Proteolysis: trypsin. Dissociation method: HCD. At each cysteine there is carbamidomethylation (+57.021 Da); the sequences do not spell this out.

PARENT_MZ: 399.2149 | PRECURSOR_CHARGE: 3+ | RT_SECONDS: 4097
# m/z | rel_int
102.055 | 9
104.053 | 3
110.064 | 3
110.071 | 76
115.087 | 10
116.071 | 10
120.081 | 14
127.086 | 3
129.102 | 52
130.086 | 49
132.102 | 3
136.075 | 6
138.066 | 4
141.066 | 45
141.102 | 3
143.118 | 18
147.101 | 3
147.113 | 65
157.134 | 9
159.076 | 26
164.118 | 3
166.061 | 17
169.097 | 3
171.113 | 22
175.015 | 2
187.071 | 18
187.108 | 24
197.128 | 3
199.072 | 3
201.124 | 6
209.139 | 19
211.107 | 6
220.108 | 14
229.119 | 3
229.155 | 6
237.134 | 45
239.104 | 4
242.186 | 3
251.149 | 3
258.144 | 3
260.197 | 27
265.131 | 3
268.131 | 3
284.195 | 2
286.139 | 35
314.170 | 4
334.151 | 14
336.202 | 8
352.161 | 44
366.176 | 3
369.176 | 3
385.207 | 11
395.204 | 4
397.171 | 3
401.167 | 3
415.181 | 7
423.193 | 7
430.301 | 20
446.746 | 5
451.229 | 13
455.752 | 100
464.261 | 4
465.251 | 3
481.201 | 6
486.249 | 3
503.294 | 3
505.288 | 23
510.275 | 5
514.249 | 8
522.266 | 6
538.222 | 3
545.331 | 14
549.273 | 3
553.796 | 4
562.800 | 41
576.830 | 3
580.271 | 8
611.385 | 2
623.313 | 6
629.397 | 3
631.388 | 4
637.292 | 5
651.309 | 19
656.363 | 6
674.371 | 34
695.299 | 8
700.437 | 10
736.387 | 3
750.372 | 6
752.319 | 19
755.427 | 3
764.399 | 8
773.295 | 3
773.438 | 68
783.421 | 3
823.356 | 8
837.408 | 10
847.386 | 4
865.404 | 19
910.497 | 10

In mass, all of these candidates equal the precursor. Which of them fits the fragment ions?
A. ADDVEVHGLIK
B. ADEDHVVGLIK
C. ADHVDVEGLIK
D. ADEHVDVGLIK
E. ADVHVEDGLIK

E, sequence ADVHVEDGLIK. Count the b and y ions that match: 8 for A, 7 for B, 11 for C, 7 for D and 16 for E.

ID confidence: 0.99
Annotation: 102.055 immonium E | 110.071 immonium H | 129.102 y1-H2O | 130.086 y1-NH3 | 143.118 GL-CO internal | 147.113 y1 | 159.076 a2 | 171.113 GL internal | 187.071 b2 | 201.124 VE-CO internal | 209.139 VH-CO internal | 211.107 VE-H2O internal | 229.119 VE internal | 237.134 VH internal | 242.186 y2-H2O | 258.144 a3 | 260.197 y2 | 268.131 b3-H2O | 284.195 GLI internal | 286.139 b3 | 336.202 VHV internal | 352.161 DVH internal | 366.176 HVE internal | 395.204 a4 | 401.167 VEDG internal | 415.181 EDGL internal | 423.193 b4 | 430.301 y4 | 446.746 y8-H2O(2+) | 451.229 DVHV internal | 455.752 y8(2+) | 481.201 HVED internal | 505.288 y9(2+) | 522.266 b5 | 545.331 y5 | 553.796 y10-H2O(2+) | 562.800 y10(2+) | 623.313 a6 | 651.309 b6 | 656.363 y6-H2O | 674.371 y6 | 755.427 y7-H2O | 773.438 y7 | 823.356 b8 | 910.497 y8